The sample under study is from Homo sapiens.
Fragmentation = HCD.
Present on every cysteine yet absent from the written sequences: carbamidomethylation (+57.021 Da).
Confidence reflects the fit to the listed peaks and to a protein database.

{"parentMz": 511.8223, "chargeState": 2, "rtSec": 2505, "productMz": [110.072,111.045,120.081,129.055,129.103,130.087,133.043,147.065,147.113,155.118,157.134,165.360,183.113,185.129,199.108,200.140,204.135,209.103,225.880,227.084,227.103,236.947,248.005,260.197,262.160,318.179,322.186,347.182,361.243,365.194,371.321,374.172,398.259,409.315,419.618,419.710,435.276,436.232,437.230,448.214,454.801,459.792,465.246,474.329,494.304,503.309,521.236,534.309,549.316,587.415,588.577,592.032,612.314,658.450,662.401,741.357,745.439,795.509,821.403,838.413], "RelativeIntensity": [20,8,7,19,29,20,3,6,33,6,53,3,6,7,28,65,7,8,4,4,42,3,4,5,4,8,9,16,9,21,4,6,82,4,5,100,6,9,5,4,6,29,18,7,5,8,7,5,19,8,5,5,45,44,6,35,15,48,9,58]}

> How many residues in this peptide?
9 amino acid residues.

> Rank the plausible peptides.
NIHAIITLK
Estimated probability: 99%
Alternatives: -

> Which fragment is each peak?
147.113 y(1) | 260.197 y(2) | 361.243 y(3) | 474.329 y(4) | 587.415 y(5) | 658.450 y(6) | 795.509 y(7) | 398.259 y(7)(2+) | 454.801 y(8)(2+) | 365.194 b(3) | 436.232 b(4) | 549.316 b(5) | 662.401 b(6) | 129.103 y(1)-H2O | 130.087 y(1)-NH3 | 347.182 b(3)-H2O | 745.439 b(7)-H2O | 200.140 a(2) | 503.309 precursor-NH3(2+) | 157.134 internal-AI-CO | 185.129 internal-AI | 209.103 internal-HA | 322.186 internal-IHA | 435.276 internal-IHAI | 110.072 immonium H

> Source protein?
Leucine-rich repeat-containing protein 40 (LRRC40, Q9H9A6), residues 394 to 402.

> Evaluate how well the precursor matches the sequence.
With a calculated m/z of 511.8215, the error comes to +1.6 ppm.

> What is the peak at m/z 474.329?
For m/z 474.329, the assignment is y(4): the last 4 residues (ITLK), charge 1+.